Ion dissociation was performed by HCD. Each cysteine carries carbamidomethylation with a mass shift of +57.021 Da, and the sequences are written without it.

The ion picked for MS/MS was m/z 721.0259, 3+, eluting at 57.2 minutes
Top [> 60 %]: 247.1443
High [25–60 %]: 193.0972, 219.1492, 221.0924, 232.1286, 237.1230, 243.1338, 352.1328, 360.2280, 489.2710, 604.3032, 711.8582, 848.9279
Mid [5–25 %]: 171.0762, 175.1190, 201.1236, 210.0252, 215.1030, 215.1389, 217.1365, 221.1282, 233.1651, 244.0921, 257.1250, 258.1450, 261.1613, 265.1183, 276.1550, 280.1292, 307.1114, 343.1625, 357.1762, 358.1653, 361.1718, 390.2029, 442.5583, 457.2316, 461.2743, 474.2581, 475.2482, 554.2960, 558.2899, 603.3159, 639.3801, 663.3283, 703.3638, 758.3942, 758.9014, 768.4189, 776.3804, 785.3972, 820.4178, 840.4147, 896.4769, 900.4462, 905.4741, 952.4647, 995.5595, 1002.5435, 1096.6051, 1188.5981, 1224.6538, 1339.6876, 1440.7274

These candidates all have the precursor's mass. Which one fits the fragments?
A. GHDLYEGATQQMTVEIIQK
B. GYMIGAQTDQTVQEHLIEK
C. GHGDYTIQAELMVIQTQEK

GYMIGAQTDQTVQEHLIEK, candidate B. Matched b and y ions stand at 0 for A, 14 for B and 1 for C.

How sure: 99%
Ions assigned: 276.1550 y2, 639.3801 y5, 768.4189 y6, 896.4769 y7, 995.5595 y8, 1096.6051 y9, 1224.6538 y10, 1339.6876 y11, 1440.7274 y12, 820.4178 y14 2+, 848.9279 y15 2+, 905.4741 y16 2+, 221.0924 b2, 352.1328 b3, 258.1450 y2-H2O, 489.2710 y8-H2O 2+, 711.8582 y12-H2O 2+, 776.3804 y13-NH3 2+, 840.4147 y15-NH3 2+, 193.0972 a2, 257.1250 GAQ internal, 357.1762 VQE internal